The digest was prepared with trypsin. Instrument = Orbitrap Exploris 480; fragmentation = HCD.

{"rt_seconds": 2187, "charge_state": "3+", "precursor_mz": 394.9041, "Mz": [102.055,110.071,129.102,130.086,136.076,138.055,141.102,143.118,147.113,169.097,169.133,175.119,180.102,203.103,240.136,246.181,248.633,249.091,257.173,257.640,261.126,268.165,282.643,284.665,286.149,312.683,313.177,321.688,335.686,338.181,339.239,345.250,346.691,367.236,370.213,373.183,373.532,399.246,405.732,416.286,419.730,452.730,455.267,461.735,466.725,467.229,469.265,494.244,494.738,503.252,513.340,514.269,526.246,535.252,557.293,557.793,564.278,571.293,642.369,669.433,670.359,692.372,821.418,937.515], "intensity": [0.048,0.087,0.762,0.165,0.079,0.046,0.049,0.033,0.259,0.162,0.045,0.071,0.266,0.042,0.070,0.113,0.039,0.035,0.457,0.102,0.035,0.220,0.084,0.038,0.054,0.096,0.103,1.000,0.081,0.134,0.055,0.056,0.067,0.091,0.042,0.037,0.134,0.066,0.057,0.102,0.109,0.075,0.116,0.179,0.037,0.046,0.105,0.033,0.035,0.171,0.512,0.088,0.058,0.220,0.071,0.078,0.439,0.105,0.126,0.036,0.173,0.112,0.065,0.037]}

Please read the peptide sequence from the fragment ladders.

The precursor's neutral mass is 1181.690 Da, given m/z 394.9041 and charge 3+.

y fragments, read from the C-terminus, starting with one water and one proton (19.018):
y1 147.113: +128.095 = K
y2 246.181: +99.068 = V
y3 345.250: +99.069 = V
y4 416.286: +71.036 = A
y5 513.340: +97.054 = P
y ion 669.433: +156.093 = possibly R, or G + V (order not shown)
Remainder from the last y ion to MH+: 513.26 = an unresolved gap

b ladder from the N-terminus, baseline proton = 1.007:
b ion 399.246: +398.239 = an unresolved gap
b ion 514.269: +115.023 = D
b ion 571.293: +57.024 = G
b ion 670.359: +99.066 = V
b ion 937.515: +267.156 = an unresolved gap
MH+ - H2O - last b ion: 227.17 = possibly K + V (order not shown)

So far the sequence reads [398.239]DGVPAVVK, with masses in place of the unread parts.

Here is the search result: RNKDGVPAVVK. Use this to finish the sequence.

RNK weighs 398.239, for the gap of 398.239.
Whole peptide: calculated 1181.688 Da, measured 1181.690.

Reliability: high, 99%
Interpreted peaks: 129.102 y(1)-H2O+, 130.086 y(1)-NH3+, 147.113 y(1)+, 246.181 y(2)+, 248.633 b(4)-H2O++, 257.173 y(5)++, 257.640 b(4)++, 268.165 int. VPA, 286.149 b(5)++, 335.686 b(6)++, 345.250 y(3)+, 367.236 int. VPAV, 399.246 b(3)+, 416.286 y(4)+, 419.730 b(8)++, 469.265 b(9)++, 513.340 y(5)+, 514.269 b(4)+, 571.293 b(5)+, 642.369 a(6)+, 669.433 y(7)+, 670.359 b(6)+, 821.418 b(8)-NH3+, 937.515 b(9)+